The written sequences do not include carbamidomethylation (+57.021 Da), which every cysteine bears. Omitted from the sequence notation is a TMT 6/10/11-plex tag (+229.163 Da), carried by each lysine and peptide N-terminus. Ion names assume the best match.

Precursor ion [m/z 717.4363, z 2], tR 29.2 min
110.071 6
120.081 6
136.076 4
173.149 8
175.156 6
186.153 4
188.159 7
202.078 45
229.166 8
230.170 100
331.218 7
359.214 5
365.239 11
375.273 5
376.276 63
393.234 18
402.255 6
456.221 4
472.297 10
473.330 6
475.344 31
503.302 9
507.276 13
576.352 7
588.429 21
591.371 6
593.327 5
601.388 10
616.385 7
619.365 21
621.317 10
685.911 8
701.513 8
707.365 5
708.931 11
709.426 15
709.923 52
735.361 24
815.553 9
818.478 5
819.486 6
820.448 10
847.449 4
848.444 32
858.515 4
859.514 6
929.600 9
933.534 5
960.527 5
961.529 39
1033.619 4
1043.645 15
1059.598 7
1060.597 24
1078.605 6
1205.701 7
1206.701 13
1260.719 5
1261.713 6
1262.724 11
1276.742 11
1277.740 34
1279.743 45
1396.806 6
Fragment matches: whole tag = 230.17, b1+ = 331.22, y1+ = 376.28, b2+ = 402.26, b3+ = 503.30, y3+ = 576.35, b4+ = 616.39, y5+ = 818.48, b6+ = 858.52
Interpretation: TATILEAEK, 90%
Formula: C58[13C]8H114N12[15N]2O20; Precursor error: +2.6 ppm; Share of listed intensity explained: 23%; Cleavages seen: 6 of 8; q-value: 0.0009; Stretches of unproven order: L5-E6, A7-E8

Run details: Origin (species): Chryseobacterium sp. P567. The sample: strain: WX1; material: cells; time: 24 h; medium: doxycycline degradation medium. Enzyme used for proteolysis: trypsin. Fragmentation: HCD; instrument: Orbitrap Exploris 480.